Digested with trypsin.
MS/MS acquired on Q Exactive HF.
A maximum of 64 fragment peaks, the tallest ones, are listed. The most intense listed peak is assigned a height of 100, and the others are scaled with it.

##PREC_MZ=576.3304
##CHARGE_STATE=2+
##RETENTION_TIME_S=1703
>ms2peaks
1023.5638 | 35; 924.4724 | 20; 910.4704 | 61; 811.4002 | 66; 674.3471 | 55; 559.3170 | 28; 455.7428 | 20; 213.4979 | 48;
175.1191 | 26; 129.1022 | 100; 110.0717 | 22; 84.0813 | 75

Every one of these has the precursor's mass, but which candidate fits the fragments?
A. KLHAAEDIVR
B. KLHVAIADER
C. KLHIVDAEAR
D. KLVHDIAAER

Choose D, KLVHDIAAER.

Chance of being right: 0.99
Identified fragments: imm. K-NH3 = 84.0813; imm. H = 110.0717; y1 = 175.1191; y8 2+ = 455.7428; y5 = 559.3170; y6 = 674.3471; y7 = 811.4002; y8 = 910.4704; y9 = 1023.5638